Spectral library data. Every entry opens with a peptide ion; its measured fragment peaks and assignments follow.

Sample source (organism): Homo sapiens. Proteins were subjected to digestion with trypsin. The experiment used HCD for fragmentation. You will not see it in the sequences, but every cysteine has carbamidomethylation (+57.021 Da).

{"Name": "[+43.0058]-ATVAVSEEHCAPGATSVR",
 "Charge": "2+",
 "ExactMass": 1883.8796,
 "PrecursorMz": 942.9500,
 "mass_to_charge": [386.204, 687.382, 1400.628, 315.166, 297.156, 1055.509, 918.449, 175.119, 683.306, 485.272, 921.944, 1184.552, 216.098, 1500.689, 204.088, 758.424, 1570.705, 129.103, 933.933, 844.379, 1198.521, 1313.582, 1784.481, 1499.696, 163.061, 1030.486, 229.118, 696.792, 300.122, 886.393, 361.219, 331.127, 144.066, 126.056, 507.252, 138.055, 211.145, 277.320, 341.218, 147.113, 310.939, 198.091, 256.128, 110.072, 201.032, 188.987, 193.299],
 "int": [100, 80, 68, 65, 52, 46, 38, 36, 34, 32, 29, 19, 18, 17, 16, 15, 15, 15, 14, 14, 13, 13, 12, 12, 11, 11, 11, 11, 10, 10, 10, 10, 9, 9, 9, 8, 8, 7, 7, 7, 7, 6, 6, 6, 6, 6, 5],
 "assignment": ["b4", "y7", "y13", "b3", "b3-H2O", "y10", "y9", "y1", "", "b5", "", "y11", "b2", "y14 13C", "", "y8", "", "", "p-H2O²⁺", "", "b11", "y12", "", "y14", "", "", "", "", "", "", "y3", "", "", "", "", "", "", "", "", "", "", "b2-H2O", "", "immonium H", "", "", ""]}
Chance of being right: 0.99

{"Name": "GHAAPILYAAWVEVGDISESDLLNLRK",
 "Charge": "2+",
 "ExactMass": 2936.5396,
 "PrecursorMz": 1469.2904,
 "mass_to_charge": [1460.784, 337.163, 756.513, 266.126, 965.525, 1301.216, 1287.733, 823.449, 894.487, 660.386, 980.194, 1250.676, 1151.606, 195.089, 980.524, 1459.786, 547.302, 1372.246, 1650.840, 979.867, 1687.900, 1174.648, 530.343, 1478.785, 980.855, 1379.722, 958.572, 1405.246, 1558.857, 1336.731, 303.216, 1786.960, 1451.771, 1973.060, 1396.238, 1441.257, 416.300, 643.429, 629.362, 2044.085, 981.184, 1448.768, 1338.212, 2115.110, 1448.248, 309.169, 632.391, 2182.072, 434.217, 1447.767, 308.138, 1440.774, 1764.920, 1455.261, 1402.761, 1975.003, 2278.201, 968.517, 795.453, 871.543, 1087.616, 178.062, 1763.904, 558.334, 167.094, 405.228, 628.417, 2117.106, 519.308, 1454.793, 248.115, 110.072, 1463.251, 1535.807, 183.150, 211.145, 1979.976, 642.377, 302.126, 324.230, 1159.637, 500.229, 2601.392, 2391.266, 937.539, 1669.863, 1123.610, 1385.748, 700.408, 968.177, 752.410, 815.449, 968.849, 163.382, 805.435, 487.296, 122.072, 1442.781, 159.093, 866.494],
 "int": [100, 95, 92, 79, 67, 65, 63, 60, 60, 57, 50, 48, 43, 43, 40, 37, 33, 31, 31, 30, 29, 28, 28, 27, 25, 22, 21, 21, 21, 21, 20, 20, 19, 17, 16, 15, 14, 13, 12, 12, 12, 11, 11, 11, 11, 10, 10, 10, 10, 9, 9, 8, 8, 8, 8, 8, 8, 8, 8, 7, 7, 7, 7, 7, 7, 7, 6, 6, 6, 6, 6, 6, 5, 5, 5, 5, 5, 5, 4, 4, 4, 4, 4, 4, 4, 4, 4, 4, 4, 4, 4, 4, 4, 4, 3, 3, 3, 3, 3, 3],
 "assignment": ["p-NH3²⁺", "b4", "y6", "b3", "b10", "y23²⁺", "y11", "b8", "b9", "b7", "", "b12", "b11", "b2", "", "y13", "b6", "y25²⁺", "b16", "", "y15", "y10", "y4", "b14", "", "b13", "y8", "", "y14", "y24²⁺", "y2", "y16", "", "y17", "b26²⁺", "", "y3", "y5", "", "y18", "", "", "", "y19", "", "a4", "a7", "b21", "b5", "", "", "y26²⁺", "", "", "y12", "", "y20", "", "a8", "y7", "y9", "", "", "internal PILYA", "a2", "", "", "", "a6", "", "b3-H2O", "immonium H", "", "b15", "internal PI-CO", "internal PI", "", "b7-H2O", "", "internal PIL", "", "", "y23", "y21", "", "", "a11", "", "", "", "", "", "", "", "b8-H2O", "internal PILY", "", "", "immonium W", "a9"]}
Chance of being right: 0.99

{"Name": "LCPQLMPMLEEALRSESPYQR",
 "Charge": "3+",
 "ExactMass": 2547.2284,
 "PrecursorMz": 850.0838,
 "mass_to_charge": [1138.063, 903.445, 1025.509, 226.118, 968.963, 131.118, 339.202, 274.122, 136.075, 120.081, 759.041, 1089.538, 175.119, 129.102, 257.097, 115.087, 470.245, 753.362, 159.091, 246.126, 110.071, 157.133, 650.323, 946.466, 198.123, 101.071, 130.065, 1090.522, 1081.000, 133.043, 1206.621, 970.454, 668.330, 242.149, 895.440, 442.248, 1137.815, 940.499, 363.201, 732.854, 1129.535, 170.060, 104.053, 300.117, 257.120, 764.347, 250.117, 197.128, 1319.664, 386.146, 720.686, 171.112, 854.916, 169.097, 215.139, 855.405, 249.121, 443.245, 812.386, 1218.586, 141.102, 1069.072, 102.055, 978.975, 147.113, 612.318, 1120.537, 173.128, 1080.549, 499.230, 747.366, 229.118, 888.413, 228.135, 1091.546, 183.113, 240.068, 131.108, 602.971, 138.055, 370.209, 233.094, 1099.517, 1034.481, 248.504, 1194.880, 867.389, 185.164, 310.213, 177.101, 618.247, 213.159, 258.105, 217.131, 199.070, 155.081, 733.370, 298.170, 143.117, 129.065],
 "int": [100, 88, 52, 45, 42, 40, 37, 30, 21, 18, 18, 14, 14, 14, 12, 12, 12, 11, 10, 10, 8, 8, 8, 8, 7, 6, 6, 6, 6, 6, 6, 6, 6, 5, 5, 5, 3, 3, 3, 3, 3, 3, 3, 3, 3, 3, 3, 2, 2, 2, 2, 2, 2, 2, 2, 2, 2, 2, 2, 2, 2, 2, 2, 2, 2, 2, 2, 2, 2, 2, 2, 2, 2, 2, 2, 2, 2, 2, 2, 2, 2, 2, 2, 2, 2, 2, 2, 2, 2, 2, 2, 2, 2, 1, 1, 1, 1, 1, 1, 1],
 "assignment": ["y19²⁺", "y15²⁺", "y17²⁺", "internal PQ", "y16²⁺", "", "internal PQL", "b2", "immonium Y", "", "y19³⁺", "y18²⁺", "y1", "", "", "", "internal PQLM", "", "", "a2", "", "", "y5", "", "internal PQ-CO", "immonium Q", "", "", "", "immonium C(cam)", "y10", "", "y11²⁺", "internal QL", "", "", "", "", "", "y12²⁺", "y19-NH3²⁺", "", "immonium M", "", "", "", "", "", "", "internal CPQ", "", "", "y14²⁺", "", "", "", "", "", "y20³⁺", "", "", "", "immonium E", "", "", "b5", "", "", "", "b4", "", "", "", "", "", "", "", "", "", "", "", "", "", "", "", "", "", "", "", "", "", "", "", "", "", "", "", "", "", ""]}
Chance of being right: 0.99

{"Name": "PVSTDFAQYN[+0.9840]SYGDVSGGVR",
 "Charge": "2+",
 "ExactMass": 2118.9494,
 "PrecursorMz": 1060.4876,
 "mass_to_charge": [1111.506, 1274.569, 996.480, 500.238, 1402.629, 169.134, 574.334, 197.129, 1473.668, 746.383, 909.444, 647.309, 284.162, 846.402, 475.265, 1403.650, 175.120, 1385.606, 482.227, 1009.463, 1051.479, 718.346, 1124.495, 367.198, 619.306, 1042.980, 388.230, 464.215, 587.281, 1620.740, 735.368, 266.151, 650.280, 1084.510, 385.211, 504.210, 940.462, 690.358, 689.362, 1093.495, 263.104, 700.340, 522.223, 451.182, 120.082, 1042.478, 962.930, 1050.984, 486.200, 304.114, 436.222, 1125.515, 1083.520, 1736.763, 1438.659, 286.104, 1977.904, 828.392, 423.189, 1456.619, 1043.514, 611.284, 589.287, 1256.550, 1384.611, 953.400, 364.153, 331.209, 629.310, 914.150, 556.725, 171.079, 175.132, 187.109, 132.890, 160.048, 148.117, 110.761],
 "int": [100, 82, 73, 48, 41, 41, 30, 30, 29, 24, 22, 18, 18, 17, 17, 15, 14, 12, 12, 12, 12, 11, 11, 11, 10, 10, 9, 9, 9, 9, 8, 8, 8, 8, 7, 5, 4, 4, 4, 4, 4, 4, 4, 3, 3, 3, 3, 3, 3, 3, 3, 3, 3, 3, 3, 3, 3, 3, 3, 3, 3, 3, 3, 3, 3, 3, 3, 2, 2, 2, 2, 2, 1, 1, 1, 1, 1, 1],
 "assignment": ["y11", "y12", "y10", "b5", "y13", "a2", "y6", "b2", "y14", "y8", "y9", "b6", "b3", "b8", "y5", "", "y1", "y13-NH3", "b5-H2O", "b9", "p-H2O²⁺", "b7", "b10", "b4-H2O", "", "", "y4", "", "", "y15", "", "b3-H2O", "", "", "b4", "", "", "", "y7", "y11-H2O", "internal DF", "b7-H2O", "", "internal STDF", "immonium F", "", "", "", "", "internal STD", "", "", "", "", "", "internal STD-H2O", "", "b8-H2O", "", "", "", "", "", "y12-H2O", "y13-H2O", "", "internal TDF", "y3", "", "", "", "", "", "internal VS", "", "", "", ""]}
Chance of being right: 0.99

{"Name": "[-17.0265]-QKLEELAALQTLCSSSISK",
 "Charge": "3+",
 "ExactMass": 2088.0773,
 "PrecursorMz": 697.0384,
 "mass_to_charge": [768.355, 866.465, 982.487, 608.323, 881.444, 234.146, 979.547, 795.431, 129.103, 136.076, 724.391, 521.292, 434.261, 187.144, 482.260, 240.135, 147.113, 212.104, 1110.558, 133.043, 1093.531, 1092.535, 242.149, 404.123, 353.220, 325.186, 1191.640, 335.207, 120.081, 215.139, 347.231, 351.169, 1190.647, 249.160, 424.257, 593.297, 157.135, 248.071, 611.305, 343.196, 185.129, 243.133, 131.118, 311.173, 681.990, 1162.640, 849.458, 1209.657, 222.124, 1484.370, 1702.302, 947.429, 256.168, 284.010, 372.175, 553.295, 647.324, 706.380, 583.308, 498.221, 967.875, 848.451, 384.225, 427.183, 201.123, 753.362, 355.102, 481.092, 230.112, 325.224, 280.165, 608.406, 314.173, 175.118, 130.086, 216.135, 211.144, 204.623, 110.072, 166.647, 212.385],
 "int": [100, 58, 48, 40, 29, 28, 24, 23, 19, 16, 16, 15, 14, 14, 13, 13, 12, 12, 11, 11, 11, 10, 10, 10, 10, 9, 9, 9, 6, 6, 5, 5, 5, 5, 5, 5, 5, 5, 5, 5, 4, 4, 4, 4, 4, 4, 4, 4, 4, 4, 4, 3, 3, 3, 3, 3, 3, 3, 3, 3, 3, 3, 3, 3, 3, 3, 3, 3, 3, 3, 2, 2, 2, 2, 2, 2, 2, 2, 2, 2, 2],
 "assignment": ["y7", "b8", "y9", "y6", "y8", "y2", "b9", "b7", "y1-H2O", "", "b6", "y5", "y4", "internal TL-CO", "b4", "b2", "y1", "internal QT-H2O", "y10", "immonium C(cam)", "y10-NH3", "y10-H2O", "internal LQ", "", "b3", "internal LQT-H2O", "b11-NH3", "b3-H2O", "", "internal TL", "y3", "", "b11-H2O", "", "", "b5-H2O", "internal LA-CO", "internal CS", "b5", "internal LQT", "internal LA", "internal LE", "", "", "", "", "", "", "b2-H2O", "", "", "", "internal LAA", "", "internal LEE", "", "", "b6-H2O", "a5", "", "", "b8-H2O", "internal AALQ", "", "internal SI", "", "", "", "internal QT", "a3", "", "", "internal ELA", "", "y1-NH3", "y2-H2O", "", "", "", "", ""]}
Chance of being right: 0.90